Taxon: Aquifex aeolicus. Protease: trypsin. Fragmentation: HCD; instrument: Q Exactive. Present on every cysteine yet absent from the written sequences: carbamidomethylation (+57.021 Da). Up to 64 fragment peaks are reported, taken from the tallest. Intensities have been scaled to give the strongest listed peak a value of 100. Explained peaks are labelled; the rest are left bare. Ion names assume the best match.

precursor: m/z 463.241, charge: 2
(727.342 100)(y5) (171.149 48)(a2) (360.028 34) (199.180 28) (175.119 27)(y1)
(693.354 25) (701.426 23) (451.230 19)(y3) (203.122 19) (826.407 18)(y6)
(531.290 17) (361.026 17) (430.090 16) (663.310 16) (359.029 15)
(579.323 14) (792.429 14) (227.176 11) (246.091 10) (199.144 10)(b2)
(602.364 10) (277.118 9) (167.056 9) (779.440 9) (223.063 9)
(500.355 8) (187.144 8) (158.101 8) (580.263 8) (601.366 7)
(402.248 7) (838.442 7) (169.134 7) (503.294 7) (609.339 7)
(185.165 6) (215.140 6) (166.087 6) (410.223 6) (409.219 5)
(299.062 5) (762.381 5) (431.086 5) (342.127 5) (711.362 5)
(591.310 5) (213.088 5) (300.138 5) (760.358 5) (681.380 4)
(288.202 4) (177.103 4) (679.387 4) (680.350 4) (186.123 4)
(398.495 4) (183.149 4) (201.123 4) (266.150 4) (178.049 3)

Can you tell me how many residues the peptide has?
7 amino acid residues.

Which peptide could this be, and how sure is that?
VVFEFER, very high

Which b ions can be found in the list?
b2.

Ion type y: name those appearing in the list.
y1, y3, y5 and y6.

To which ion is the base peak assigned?
m/z 727.342 is assigned as y5, that is, the last 5 residues (FEFER), charge 1+.